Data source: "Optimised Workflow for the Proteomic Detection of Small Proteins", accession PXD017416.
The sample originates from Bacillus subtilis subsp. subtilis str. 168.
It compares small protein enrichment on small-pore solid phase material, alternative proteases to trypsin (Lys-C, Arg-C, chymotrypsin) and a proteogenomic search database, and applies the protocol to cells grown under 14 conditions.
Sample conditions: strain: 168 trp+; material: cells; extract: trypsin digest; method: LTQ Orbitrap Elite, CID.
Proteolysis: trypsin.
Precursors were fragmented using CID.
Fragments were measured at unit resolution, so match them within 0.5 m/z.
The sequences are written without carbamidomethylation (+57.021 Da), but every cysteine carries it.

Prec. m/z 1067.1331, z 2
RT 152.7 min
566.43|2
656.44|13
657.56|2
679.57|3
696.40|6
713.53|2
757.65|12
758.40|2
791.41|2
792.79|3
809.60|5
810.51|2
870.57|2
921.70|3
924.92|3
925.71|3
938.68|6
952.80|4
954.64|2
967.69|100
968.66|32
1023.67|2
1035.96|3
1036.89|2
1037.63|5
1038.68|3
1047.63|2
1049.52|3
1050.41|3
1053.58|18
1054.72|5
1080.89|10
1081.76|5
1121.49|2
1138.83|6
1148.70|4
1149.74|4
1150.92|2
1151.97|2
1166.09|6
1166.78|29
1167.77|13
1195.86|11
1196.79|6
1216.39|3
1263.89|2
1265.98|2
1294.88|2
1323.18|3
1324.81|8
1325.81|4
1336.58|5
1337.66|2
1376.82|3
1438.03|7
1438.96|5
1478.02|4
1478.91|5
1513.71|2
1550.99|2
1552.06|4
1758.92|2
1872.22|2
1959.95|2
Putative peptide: QLVIEILEDIPITPALISR
Reliability: 99%
PTMs: none; Monoisotopic mass: 2132.2457 Da; Explained intensity: 81%; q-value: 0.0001; From protein: Uncharacterized protein YuxH (yuxH, P14203); Protein positions: 84-102; Organism: Bacillus subtilis; Order taken from the database: Q1-E5, P14-I17, S18-R19
Interpreted peaks: y6 (656.44), y7 +T (757.65), y8 +I (870.57), y9 +P (967.69), y10 +I (1080.89), y11 +D (1195.86), y12 +E (1324.81), y13 +L (1438.03), y14 +I (1550.99), b6 (696.40), b7 +L (809.60), b8 +E (938.68), b9 +D (1053.58), b10 +I (1166.78), b11 +P (1263.89), b12 +I (1376.82), b13 +T (1478.02), b17 (1872.22), b5-17 (566.43), b6-17 (679.57), b7-18 (791.41), b8-17 (921.70), b10-18 (1148.70), b10-17 (1149.74), a10 (1138.83), y6 isotope (657.56), b7 isotope (810.51), y9 isotope (968.66), b9 isotope (1054.72), y10 isotope (1081.76), b10-17 isotope (1150.92), b10 isotope (1167.77), y11 isotope (1196.79), y12 isotope (1325.81), y13 isotope (1438.96)